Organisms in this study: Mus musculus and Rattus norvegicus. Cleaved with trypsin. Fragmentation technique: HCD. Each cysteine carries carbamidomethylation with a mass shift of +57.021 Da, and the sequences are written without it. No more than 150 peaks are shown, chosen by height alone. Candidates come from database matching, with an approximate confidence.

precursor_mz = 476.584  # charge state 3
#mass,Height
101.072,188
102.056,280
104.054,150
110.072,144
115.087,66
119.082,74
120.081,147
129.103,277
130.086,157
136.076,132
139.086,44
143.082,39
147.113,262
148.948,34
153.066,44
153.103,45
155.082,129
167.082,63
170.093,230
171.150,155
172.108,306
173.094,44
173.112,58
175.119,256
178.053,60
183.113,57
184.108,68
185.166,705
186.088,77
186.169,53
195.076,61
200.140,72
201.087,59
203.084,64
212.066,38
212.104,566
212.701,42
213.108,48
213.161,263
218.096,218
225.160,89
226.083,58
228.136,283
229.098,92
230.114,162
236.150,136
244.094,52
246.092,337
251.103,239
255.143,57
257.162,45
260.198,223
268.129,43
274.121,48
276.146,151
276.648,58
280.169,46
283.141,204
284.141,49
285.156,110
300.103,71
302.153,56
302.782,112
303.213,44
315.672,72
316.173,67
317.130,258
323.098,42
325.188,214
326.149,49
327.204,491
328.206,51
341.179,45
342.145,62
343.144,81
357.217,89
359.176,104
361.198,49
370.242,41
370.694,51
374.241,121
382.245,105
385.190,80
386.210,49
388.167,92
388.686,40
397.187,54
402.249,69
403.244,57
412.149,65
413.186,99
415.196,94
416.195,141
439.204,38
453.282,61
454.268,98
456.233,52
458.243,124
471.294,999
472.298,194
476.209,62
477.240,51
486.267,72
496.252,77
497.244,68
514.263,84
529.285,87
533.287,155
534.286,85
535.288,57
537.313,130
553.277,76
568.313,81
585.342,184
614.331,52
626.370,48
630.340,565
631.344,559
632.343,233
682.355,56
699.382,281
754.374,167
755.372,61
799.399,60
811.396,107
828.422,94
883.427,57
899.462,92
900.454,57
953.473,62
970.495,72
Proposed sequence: VLNMAAENNPNIK
Assignment confidence: high
Alternative assignments: -
PTMs: none | Elemental formula: C60H102N18O20S | Explained intensity: 39% | Bond coverage: 11 of 12 | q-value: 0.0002 | Measured neutral mass: 1426.730 Da
Marked peaks:
102.056: E immonium
104.054: M immonium
129.103: y1-H2O
130.086: y1-NH3
147.113: y1
185.166: a2
186.169: a2 isotope
213.161: b2
236.150: y4++
260.198: y2
274.121: int MAA
317.130: int NMA
325.188: int PNI
326.149: int NNP
327.204: b3
328.206: b3 isotope
357.217: y3-NH3
359.176: int LNM
374.241: y3
388.167: int NMAA
453.282: y4-H2O
454.268: y4-NH3
458.243: b4
471.294: y4
472.298: y4 isotope
529.285: b5
568.313: y5-NH3
585.342: y5
682.355: y6-NH3
699.382: y6
811.396: y7-NH3
828.422: y7
899.462: y8
953.473: y9-NH3
970.495: y9
Likely interfering peptide: TQQGVPGQPMNLR, 3+, precursor 475.92. Ions: y1 175.119, b2 230.114, y3 402.249, b4 415.196, b5 514.263, y4 533.287, y5 630.340